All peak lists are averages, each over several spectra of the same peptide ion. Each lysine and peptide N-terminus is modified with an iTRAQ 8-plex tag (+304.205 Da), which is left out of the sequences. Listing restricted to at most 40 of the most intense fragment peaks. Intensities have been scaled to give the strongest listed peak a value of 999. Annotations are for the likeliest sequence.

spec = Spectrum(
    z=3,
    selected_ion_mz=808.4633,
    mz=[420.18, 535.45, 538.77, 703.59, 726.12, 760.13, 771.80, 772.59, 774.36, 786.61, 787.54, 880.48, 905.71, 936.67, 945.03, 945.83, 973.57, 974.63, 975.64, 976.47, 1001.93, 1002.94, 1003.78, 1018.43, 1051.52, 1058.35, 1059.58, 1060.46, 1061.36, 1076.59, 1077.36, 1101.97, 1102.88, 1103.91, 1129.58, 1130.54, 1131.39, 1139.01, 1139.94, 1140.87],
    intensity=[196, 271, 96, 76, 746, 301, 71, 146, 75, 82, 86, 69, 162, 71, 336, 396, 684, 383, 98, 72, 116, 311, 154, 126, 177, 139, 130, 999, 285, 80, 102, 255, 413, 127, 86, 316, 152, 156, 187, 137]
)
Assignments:
973.57  y9
703.59  y10 2+
760.13  y11 2+
945.03  y14 2+
1002.94  y15 2+
420.18  b1
535.45  b2
905.71  b5
726.12  b7 2+
774.36  b8 2+
1076.59  b14 2+
1018.43  b6 or b13-H2O 2+
974.63  y9 isotope
Interpretation: DDIQELKPTYLAGVPR
Probability: 90%
Modified residues: only the fixed ones | Calculated monoisotopic mass: 2422.3681 Da | Bond coverage: 7 of 15 | Stretches of unproven order: I3-E5, T9-V14, P15-R16

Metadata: The sample was obtained from Arabidopsis thaliana. The peptide ions were fragmented by CID. Low-resolution MS/MS; allow 0.5 m/z on fragment masses.